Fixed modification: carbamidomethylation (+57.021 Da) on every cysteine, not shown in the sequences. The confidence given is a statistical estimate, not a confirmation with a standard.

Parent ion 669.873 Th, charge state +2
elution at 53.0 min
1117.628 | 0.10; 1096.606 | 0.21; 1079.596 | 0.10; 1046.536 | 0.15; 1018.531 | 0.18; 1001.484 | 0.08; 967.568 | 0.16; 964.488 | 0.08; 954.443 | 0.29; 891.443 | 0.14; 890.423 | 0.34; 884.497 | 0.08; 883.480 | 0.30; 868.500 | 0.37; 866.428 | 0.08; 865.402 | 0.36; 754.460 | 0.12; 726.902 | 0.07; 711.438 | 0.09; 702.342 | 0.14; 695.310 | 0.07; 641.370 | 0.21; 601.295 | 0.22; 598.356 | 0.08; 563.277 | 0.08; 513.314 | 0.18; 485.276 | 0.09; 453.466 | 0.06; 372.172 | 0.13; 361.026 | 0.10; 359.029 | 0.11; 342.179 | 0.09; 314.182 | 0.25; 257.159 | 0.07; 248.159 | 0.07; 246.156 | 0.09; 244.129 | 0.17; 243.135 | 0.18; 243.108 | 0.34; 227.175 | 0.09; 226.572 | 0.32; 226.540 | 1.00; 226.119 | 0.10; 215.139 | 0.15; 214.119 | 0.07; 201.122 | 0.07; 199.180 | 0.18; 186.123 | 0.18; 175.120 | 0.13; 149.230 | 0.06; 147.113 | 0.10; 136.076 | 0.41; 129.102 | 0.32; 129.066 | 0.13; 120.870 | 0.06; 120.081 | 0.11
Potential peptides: {"IEEVNLQGPALR": "99%"}
Molecular formula: C58H99N17O19
Bond coverage: 7 of 11
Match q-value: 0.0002
From protein: Amidase domain-containing protein (FOMPIDRAFT_1116650, S8EG58)
Residues: 37-48
Explained peaks: 175.12 y1, 513.31 y5, 641.37 y6, 754.46 y7, 868.50 y8, 967.57 y9, 1096.61 y10, 243.14 b2, 372.17 b3, 1079.60 y10-NH3, 866.43 b8-NH3, 215.14 a2, 226.12 internal-GPA
Probable co-eluting peptide: LLRPTMGNYVYTPEEAR, 3+, precursor 670.67. Ions: 227.18 b2, 246.16 y2, 601.30 y5, 702.34 y6, 865.40 y7, 883.48 b8

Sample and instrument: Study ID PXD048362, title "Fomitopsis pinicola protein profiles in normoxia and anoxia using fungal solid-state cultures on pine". The analysed material came from Fomitopsis pinicola. Proteins were proteolysed with trypsin. Instrument of acquisition: Orbitrap Exploris 480.